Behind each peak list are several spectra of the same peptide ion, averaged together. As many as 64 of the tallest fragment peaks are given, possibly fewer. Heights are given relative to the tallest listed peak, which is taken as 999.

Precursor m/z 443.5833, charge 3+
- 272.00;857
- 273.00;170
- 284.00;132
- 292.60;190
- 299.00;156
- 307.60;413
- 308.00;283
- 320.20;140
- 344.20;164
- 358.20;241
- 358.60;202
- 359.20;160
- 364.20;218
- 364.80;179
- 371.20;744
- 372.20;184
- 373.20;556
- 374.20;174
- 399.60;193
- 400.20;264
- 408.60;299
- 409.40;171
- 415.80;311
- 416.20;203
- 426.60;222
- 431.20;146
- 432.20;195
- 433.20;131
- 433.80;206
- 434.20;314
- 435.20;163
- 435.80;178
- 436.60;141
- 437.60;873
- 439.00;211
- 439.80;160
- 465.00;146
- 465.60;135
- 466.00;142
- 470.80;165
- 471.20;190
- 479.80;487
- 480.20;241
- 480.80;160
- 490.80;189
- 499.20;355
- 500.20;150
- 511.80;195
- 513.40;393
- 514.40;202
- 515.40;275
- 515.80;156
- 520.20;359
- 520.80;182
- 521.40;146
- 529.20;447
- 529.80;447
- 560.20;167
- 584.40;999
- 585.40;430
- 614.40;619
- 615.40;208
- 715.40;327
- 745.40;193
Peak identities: 272.00 y2 | 371.20 y3 | 499.20 y4 | 614.40 y5 | 745.40 y6 | 373.20 y6(2+) | 408.60 y7(2+) | 400.20 b4 | 513.40 b5 | 584.40 b6 | 715.40 b7 | 358.20 b7(2+) | 415.80 b8(2+) | 479.80 b9(2+) | 529.20 b10(2+) | 437.60 prec-H2O(3+) | 372.20 y3 13C | 500.20 y4 13C | 585.40 b6 13C | 615.40 y5 13C
Best match: KATVLAMDQVPR
Match confidence: 99%
PTMs: none
Theoretical neutral mass: 1327.7282 Da
Explained intensity: 51%
Backbone bonds with an ion: 7 of 11
Residues the ladder does not order: K1-V4, P11-R12

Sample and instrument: Sample: Danio rerio. Method used for fragmentation: CID. Fragment masses are of low resolution, good to about 0.5 m/z.